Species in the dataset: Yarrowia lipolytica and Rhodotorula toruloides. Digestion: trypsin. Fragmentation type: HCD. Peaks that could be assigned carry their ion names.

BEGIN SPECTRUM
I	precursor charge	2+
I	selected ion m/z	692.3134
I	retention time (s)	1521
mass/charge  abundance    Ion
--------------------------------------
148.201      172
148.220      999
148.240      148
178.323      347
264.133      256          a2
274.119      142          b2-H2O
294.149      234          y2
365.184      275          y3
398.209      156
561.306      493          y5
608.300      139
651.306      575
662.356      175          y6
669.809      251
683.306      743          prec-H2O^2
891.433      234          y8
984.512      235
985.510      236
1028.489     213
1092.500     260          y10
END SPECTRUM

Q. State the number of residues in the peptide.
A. 12 residues.

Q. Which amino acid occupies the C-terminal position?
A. K, lysine.

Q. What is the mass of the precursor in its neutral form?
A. It comes to 1382.612 Da, via (m/z − 1.00728) × 2.

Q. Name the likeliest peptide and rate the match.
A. QYSNNDTPVAM[+15.9949]K
Probability correct: 99%

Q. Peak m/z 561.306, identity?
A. The ion observed at m/z 561.306 is y5. It represents the last 5 residues (PVAMK), charge 1+.

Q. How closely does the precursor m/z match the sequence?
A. m/z (calc) = 692.3141; error = -1.0 ppm.